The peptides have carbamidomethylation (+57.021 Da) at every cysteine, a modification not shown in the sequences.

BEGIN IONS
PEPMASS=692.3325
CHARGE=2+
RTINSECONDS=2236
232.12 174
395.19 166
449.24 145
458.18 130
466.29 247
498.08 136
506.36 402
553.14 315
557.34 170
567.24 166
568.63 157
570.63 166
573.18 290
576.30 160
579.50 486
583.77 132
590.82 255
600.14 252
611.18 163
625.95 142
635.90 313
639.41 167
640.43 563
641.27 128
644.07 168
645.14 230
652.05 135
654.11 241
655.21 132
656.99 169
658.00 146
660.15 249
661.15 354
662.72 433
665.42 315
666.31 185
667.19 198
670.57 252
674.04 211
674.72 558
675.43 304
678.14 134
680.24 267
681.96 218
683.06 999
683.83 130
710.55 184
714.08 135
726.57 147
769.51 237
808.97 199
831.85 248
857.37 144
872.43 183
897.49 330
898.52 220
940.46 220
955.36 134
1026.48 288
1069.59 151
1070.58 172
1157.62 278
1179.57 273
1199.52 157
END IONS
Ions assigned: 232.12 [y2] | 395.19 [y3] | 466.29 [y4] | 553.14 [y5] | 640.43 [y6] | 769.51 [y7] | 897.49 [y8] | 1026.48 [y9] | 1157.62 [y10] | 579.50 [y10^2+] | 635.90 [y11^2+] | 726.57 [b6-H2O] | 449.24 [y4-NH3 or y8^2+] | 683.06 [precursor-H2O^2+] | 641.27 [y6 isotope] | 898.52 [y8 isotope]
Shortlist:
1. LLMEQESSAYGR (very strong, 99%)
Elemental formula: C58H94N16O21S
Mass error: +0.3 ppm
Bonds covered: 10 of 11
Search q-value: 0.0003
Protein: Peroxisomal biosis factor 11 beta (PEX11B, A0A8C0RC92)
Organism: Canis lupus
Neutral mass: 1382.650 Da
Stretches of unproven order: G11-R12

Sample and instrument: Material from Canis lupus familiaris was analysed. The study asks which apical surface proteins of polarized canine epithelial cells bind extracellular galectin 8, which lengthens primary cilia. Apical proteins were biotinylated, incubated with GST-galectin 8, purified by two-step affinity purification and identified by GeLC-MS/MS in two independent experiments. Conditions of this sample: treatment: GST-galectin 8 pull-down; extract: apical biotinylation and two-step affinity purification. Protease: trypsin. Run on LTQ Orbitrap Elite, fragmented with CID. Fragment tolerance: 0.5 m/z.